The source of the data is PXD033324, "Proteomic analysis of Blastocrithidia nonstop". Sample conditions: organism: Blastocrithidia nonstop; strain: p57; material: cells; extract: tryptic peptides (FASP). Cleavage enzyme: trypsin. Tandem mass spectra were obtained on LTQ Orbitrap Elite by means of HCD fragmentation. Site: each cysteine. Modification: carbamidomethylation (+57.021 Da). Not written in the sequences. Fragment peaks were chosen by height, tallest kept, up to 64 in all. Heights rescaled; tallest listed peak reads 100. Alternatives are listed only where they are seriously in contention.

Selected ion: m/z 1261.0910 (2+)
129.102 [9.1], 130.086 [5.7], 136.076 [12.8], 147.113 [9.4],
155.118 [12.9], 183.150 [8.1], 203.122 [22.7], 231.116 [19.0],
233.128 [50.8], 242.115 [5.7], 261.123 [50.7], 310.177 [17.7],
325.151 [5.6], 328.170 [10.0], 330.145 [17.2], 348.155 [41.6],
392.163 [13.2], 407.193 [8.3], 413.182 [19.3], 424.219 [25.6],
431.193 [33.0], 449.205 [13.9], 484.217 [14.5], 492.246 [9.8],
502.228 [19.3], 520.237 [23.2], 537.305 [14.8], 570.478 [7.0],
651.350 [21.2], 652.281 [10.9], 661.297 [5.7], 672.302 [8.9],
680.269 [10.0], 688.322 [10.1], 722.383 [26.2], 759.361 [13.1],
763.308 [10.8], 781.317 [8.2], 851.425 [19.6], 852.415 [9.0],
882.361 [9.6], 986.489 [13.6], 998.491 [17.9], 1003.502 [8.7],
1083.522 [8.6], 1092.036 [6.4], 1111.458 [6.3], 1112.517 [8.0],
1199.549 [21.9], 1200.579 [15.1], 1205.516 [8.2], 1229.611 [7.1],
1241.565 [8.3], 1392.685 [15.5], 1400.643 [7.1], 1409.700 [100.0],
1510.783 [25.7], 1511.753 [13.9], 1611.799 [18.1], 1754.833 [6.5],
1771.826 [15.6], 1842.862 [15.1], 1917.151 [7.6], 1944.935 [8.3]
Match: VM(ox)PFSTACTTPLSNFEANLNYK
Certainty: 0.85
Not ruled out: VMP(ox)FSTACTTPLSNFEANLNYK - 0.15
The site of the modification is ambiguous.
Mass error: +0.4 ppm
Explained intensity: 48%
Observed mass: 2520.167 Da
Interpreted peaks for the leading candidate: y12 (1409.700), int(FEA) (348.155), y6 (722.383), y13 (1510.783), y3 (424.219), y10 (1199.549), y5 (651.350), y7 (851.425), y14 (1611.799), y8 (998.491), y2 (310.177), int(FEA-18) (330.145), y15 (1771.826), y12-17 (1392.685), y16 (1842.862), y4 (537.305), int(M(ox)PF) (392.163), imm Y (136.076), y1 (147.113), y1-18 (129.102), y3-17 (407.193), y9 (1112.517), y15-17 (1754.833), b6-18 (661.297), y1-17 (130.086)